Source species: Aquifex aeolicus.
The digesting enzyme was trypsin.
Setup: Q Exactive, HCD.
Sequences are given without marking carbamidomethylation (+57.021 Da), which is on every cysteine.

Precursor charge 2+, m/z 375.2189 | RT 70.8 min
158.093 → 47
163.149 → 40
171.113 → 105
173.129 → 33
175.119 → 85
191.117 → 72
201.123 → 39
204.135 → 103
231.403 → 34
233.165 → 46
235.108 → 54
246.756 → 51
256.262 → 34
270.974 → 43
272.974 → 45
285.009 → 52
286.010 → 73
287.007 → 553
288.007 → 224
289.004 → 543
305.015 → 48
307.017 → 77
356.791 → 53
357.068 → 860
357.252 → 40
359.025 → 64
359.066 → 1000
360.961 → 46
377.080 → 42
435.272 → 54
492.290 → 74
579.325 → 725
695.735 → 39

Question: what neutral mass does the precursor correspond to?
748.423 Da, calculated as (m/z − 1.00728) × 2.

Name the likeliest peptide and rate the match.
GISGFLR
Estimated probability: 95%

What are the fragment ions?
158.093 y1-NH3 | 171.113 b2 | 175.119 y1 | 435.272 y3 | 492.290 y4 | 579.325 y5